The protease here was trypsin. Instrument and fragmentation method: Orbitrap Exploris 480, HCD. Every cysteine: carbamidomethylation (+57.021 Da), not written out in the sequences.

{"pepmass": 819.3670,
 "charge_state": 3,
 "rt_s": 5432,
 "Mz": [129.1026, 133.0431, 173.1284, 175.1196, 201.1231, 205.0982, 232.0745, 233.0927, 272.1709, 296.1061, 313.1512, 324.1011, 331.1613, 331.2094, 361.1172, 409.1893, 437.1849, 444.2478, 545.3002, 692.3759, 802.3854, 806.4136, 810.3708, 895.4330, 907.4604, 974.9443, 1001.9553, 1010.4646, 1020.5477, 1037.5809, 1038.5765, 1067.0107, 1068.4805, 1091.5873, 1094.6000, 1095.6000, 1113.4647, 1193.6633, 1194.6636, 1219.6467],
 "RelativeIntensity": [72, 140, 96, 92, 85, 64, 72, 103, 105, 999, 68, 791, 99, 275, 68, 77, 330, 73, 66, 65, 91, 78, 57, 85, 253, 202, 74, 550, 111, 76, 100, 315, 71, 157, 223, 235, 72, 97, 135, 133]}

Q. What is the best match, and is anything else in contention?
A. {"CYIACEDTSHQAITNFVDGVR": 0.99}

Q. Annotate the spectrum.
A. {"133.0431": "a1", "175.1196": "y1", "232.0745": "int AC", "296.1061": "a2", "324.1011": "b2", "331.2094": "y3", "361.1172": "int ACE", "409.1893": "a3", "437.1849": "b3", "545.3002": "y5", "692.3759": "y6", "806.4136": "y7", "907.4604": "y8", "974.9443": "y17++", "1001.9553": "y18-NH3++", "1010.4646": "y18++", "1020.5477": "y9", "1067.0107": "y19++", "1091.5873": "y10", "1219.6467": "y11"}